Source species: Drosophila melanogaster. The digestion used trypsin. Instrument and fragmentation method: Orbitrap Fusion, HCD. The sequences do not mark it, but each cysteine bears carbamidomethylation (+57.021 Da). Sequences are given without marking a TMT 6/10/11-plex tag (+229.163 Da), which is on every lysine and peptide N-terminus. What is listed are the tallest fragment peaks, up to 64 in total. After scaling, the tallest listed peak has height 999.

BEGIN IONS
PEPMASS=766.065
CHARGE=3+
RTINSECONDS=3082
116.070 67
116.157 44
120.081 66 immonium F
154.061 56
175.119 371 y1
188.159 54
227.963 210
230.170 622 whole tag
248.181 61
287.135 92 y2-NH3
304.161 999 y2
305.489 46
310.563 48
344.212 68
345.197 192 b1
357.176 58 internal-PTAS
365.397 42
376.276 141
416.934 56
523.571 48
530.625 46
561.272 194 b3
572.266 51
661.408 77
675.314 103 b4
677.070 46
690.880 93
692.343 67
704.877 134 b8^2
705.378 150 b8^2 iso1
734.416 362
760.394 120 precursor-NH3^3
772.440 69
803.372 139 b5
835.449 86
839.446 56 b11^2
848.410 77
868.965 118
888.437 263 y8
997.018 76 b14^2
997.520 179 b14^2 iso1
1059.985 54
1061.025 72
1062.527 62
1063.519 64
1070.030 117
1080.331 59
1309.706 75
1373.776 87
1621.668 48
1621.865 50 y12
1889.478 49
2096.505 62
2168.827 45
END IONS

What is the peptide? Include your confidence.
DTDNQFTKPTASIDER (99%)

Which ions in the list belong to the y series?
y1, y2, y8 and y12.